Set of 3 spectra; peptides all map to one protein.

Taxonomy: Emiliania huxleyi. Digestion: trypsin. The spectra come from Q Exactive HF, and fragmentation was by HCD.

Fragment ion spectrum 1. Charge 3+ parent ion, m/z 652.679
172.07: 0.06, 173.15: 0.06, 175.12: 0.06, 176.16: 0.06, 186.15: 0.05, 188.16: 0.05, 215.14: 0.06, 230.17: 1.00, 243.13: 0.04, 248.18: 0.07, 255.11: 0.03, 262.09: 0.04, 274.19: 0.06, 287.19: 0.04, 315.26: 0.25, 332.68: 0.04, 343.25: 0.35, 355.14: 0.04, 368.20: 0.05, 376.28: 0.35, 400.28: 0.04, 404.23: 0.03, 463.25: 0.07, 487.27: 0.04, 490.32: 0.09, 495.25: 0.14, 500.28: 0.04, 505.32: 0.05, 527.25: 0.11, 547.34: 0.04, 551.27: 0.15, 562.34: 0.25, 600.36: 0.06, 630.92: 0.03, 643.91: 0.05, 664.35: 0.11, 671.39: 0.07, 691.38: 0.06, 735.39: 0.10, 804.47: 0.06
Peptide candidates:
1) [+229.1629]-SSM[+15.9949]LAM[+15.9949]NGVLEGEK[+229.1629] (prob. 0.99)
Ions assigned:
172.07: 0.06 [n/a], 173.15: 0.06 [n/a], 175.12: 0.06 [n/a], 176.16: 0.06 [n/a], 186.15: 0.05 [n/a], 188.16: 0.05 [n/a], 215.14: 0.06 [n/a], 230.17: 1.00 [whole tag], 243.13: 0.04 [n/a], 248.18: 0.07 [n/a], 255.11: 0.03 [n/a], 262.09: 0.04 [n/a], 274.19: 0.06 [n/a], 287.19: 0.04 [n/a], 315.26: 0.25 [n/a], 332.68: 0.04 [n/a], 343.25: 0.35 [n/a], 355.14: 0.04 [n/a], 368.20: 0.05 [n/a], 376.28: 0.35 [y1], 400.28: 0.04 [n/a], 404.23: 0.03 [b2], 463.25: 0.07 [n/a], 487.27: 0.04 [b3-64], 490.32: 0.09 [n/a], 495.25: 0.14 [n/a], 500.28: 0.04 [n/a], 505.32: 0.05 [y2], 527.25: 0.11 [n/a], 547.34: 0.04 [n/a], 551.27: 0.15 [b3], 562.34: 0.25 [y3], 600.36: 0.06 [b4-64], 630.92: 0.03 [n/a], 643.91: 0.05 [n/a], 664.35: 0.11 [b4], 671.39: 0.07 [b5-64], 691.38: 0.06 [y4], 735.39: 0.10 [b5], 804.47: 0.06 [y5]

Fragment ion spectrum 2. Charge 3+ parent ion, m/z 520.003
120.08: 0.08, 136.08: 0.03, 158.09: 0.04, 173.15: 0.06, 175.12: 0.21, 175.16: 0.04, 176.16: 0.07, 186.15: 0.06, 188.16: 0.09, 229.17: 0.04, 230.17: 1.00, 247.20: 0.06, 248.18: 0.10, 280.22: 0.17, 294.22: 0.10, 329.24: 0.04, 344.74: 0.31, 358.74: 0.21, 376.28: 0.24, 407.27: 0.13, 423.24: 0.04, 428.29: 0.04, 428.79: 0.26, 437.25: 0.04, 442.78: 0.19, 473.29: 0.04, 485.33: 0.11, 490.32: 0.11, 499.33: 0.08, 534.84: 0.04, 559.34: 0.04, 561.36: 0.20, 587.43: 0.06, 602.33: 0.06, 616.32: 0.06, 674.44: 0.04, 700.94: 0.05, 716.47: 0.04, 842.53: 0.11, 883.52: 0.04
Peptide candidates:
1) [+229.1629]-K[+229.1629]EPALANK[+229.1629] (prob. 0.99)
Ions assigned:
120.08: 0.08 [n/a], 136.08: 0.03 [n/a], 158.09: 0.04 [n/a], 173.15: 0.06 [n/a], 175.12: 0.21 [n/a], 175.16: 0.04 [n/a], 176.16: 0.07 [n/a], 186.15: 0.06 [n/a], 188.16: 0.09 [n/a], 229.17: 0.04 [n/a], 230.17: 1.00 [whole tag], 247.20: 0.06 [n/a], 248.18: 0.10 [n/a], 280.22: 0.17 [n/a], 294.22: 0.10 [b1^2], 329.24: 0.04 [n/a], 344.74: 0.31 [n/a], 358.74: 0.21 [b2^2], 376.28: 0.24 [y1], 407.27: 0.13 [b3^2], 423.24: 0.04 [n/a], 428.29: 0.04 [n/a], 428.79: 0.26 [n/a], 437.25: 0.04 [n/a], 442.78: 0.19 [b4^2], 473.29: 0.04 [y2-17], 485.33: 0.11 [n/a], 490.32: 0.11 [y2], 499.33: 0.08 [b5^2], 534.84: 0.04 [b6^2], 559.34: 0.04 [n/a], 561.36: 0.20 [y3], 587.43: 0.06 [b1], 602.33: 0.06 [n/a], 616.32: 0.06 [n/a], 674.44: 0.04 [y4], 700.94: 0.05 [n/a], 716.47: 0.04 [b2], 842.53: 0.11 [y6], 883.52: 0.04 [n/a]

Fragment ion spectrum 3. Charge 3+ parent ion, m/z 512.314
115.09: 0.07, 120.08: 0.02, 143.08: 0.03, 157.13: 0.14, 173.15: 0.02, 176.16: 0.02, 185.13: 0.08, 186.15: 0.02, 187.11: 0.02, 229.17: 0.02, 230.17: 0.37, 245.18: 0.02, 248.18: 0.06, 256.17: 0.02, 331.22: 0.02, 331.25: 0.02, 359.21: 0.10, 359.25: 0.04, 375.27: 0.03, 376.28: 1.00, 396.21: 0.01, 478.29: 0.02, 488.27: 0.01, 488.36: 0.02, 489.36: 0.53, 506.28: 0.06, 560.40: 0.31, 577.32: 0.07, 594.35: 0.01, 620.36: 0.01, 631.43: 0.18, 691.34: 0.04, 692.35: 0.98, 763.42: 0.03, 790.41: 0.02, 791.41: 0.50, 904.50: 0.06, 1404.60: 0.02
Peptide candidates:
1) [+229.1629]-EFADVLAALK[+229.1629] (prob. 0.99)
Ions assigned:
115.09: 0.07 [int AA-28], 120.08: 0.02 [immonium F], 143.08: 0.03 [int AA], 157.13: 0.14 [int LA-28], 173.15: 0.02 [n/a], 176.16: 0.02 [n/a], 185.13: 0.08 [int LA], 186.15: 0.02 [n/a], 187.11: 0.02 [n/a], 229.17: 0.02 [n/a], 230.17: 0.37 [whole tag], 245.18: 0.02 [y2^2], 248.18: 0.06 [n/a], 256.17: 0.02 [int LAA], 331.22: 0.02 [a1], 331.25: 0.02 [n/a], 359.21: 0.10 [b1], 359.25: 0.04 [y1-17], 375.27: 0.03 [n/a], 376.28: 1.00 [y1], 396.21: 0.01 [n/a], 478.29: 0.02 [a2], 488.27: 0.01 [b2-18], 488.36: 0.02 [n/a], 489.36: 0.53 [y2], 506.28: 0.06 [b2], 560.40: 0.31 [y3], 577.32: 0.07 [b3], 594.35: 0.01 [n/a], 620.36: 0.01 [n/a], 631.43: 0.18 [y4], 691.34: 0.04 [n/a], 692.35: 0.98 [b4], 763.42: 0.03 [a5], 790.41: 0.02 [n/a], 791.41: 0.50 [b5], 904.50: 0.06 [b6], 1404.60: 0.02 [n/a]

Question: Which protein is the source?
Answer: Uncharacterized protein (EMIHUDRAFT_437557, R1DS80).

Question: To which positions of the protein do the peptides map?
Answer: SSMLAMNGVLEGEK (162-175), KEPALANK (214-221), EFADVLAALK (224-233).

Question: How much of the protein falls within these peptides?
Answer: Of 240 residues, they cover 32 (13%).